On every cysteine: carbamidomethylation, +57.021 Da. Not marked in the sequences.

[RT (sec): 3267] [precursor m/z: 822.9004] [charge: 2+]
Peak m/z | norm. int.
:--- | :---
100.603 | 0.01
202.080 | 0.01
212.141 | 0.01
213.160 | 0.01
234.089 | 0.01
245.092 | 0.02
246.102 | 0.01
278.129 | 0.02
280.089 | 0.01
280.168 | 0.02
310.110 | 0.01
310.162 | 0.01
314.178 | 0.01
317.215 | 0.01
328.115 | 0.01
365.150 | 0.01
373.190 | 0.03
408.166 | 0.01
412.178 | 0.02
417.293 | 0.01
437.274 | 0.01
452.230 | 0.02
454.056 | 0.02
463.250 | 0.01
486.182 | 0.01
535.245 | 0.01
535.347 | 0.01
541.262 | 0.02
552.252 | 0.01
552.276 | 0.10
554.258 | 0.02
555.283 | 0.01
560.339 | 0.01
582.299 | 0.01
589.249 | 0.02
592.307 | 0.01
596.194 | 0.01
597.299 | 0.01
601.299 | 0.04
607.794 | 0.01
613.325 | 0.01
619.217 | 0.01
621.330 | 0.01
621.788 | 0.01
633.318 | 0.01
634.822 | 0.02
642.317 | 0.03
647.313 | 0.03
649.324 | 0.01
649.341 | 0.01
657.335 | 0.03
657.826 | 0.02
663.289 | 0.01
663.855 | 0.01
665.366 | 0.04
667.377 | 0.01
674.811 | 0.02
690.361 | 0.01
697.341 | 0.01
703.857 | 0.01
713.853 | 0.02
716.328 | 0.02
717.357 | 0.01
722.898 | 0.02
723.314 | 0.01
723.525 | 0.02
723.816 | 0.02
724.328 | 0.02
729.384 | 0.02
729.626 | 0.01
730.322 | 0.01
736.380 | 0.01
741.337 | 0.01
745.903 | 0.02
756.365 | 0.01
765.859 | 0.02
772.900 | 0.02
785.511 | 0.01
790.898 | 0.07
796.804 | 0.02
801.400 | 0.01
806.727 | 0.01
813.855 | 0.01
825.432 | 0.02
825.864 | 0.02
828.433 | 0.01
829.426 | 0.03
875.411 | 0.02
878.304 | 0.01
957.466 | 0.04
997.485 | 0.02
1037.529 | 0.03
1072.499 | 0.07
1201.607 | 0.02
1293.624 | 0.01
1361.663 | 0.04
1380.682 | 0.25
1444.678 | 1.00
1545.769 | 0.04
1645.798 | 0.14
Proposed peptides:
1. TVPM(ox)KDEYITFER (99%)
Modified residues: oxidation on M4; Formula: C73H113N17O24S; Error: -0.2 ppm; Intensity explained: 51%; Cleavages seen: 6 of 12; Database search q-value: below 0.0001; Taxon: Schizosaccharomyces pombe; Precursor neutral mass: 1643.786 Da; Order not shown by the fragments: T1-V2, P3-K5, T10-R13
Labelled peaks: 280.168 = b3-H2O | 373.190 = PM(ox)K internal | 535.245 = y4-NH3 | 552.276 = y4 | 665.366 = y5 | 790.898 = p-CH4SO²⁺ | 828.433 = y6 | 957.466 = y7 | 1072.499 = y8 | 1380.682 = y11-CH4SO | 1444.678 = y11

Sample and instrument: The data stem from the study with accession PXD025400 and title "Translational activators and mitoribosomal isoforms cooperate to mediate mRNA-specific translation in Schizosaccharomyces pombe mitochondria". Material from Schizosaccharomyces pombe 927 was analysed. Sample details: material: mitochondria; extract: anti-cMyc immunoprecipitate. The proteins underwent trypsin digestion. Data were collected on timsTOF Pro.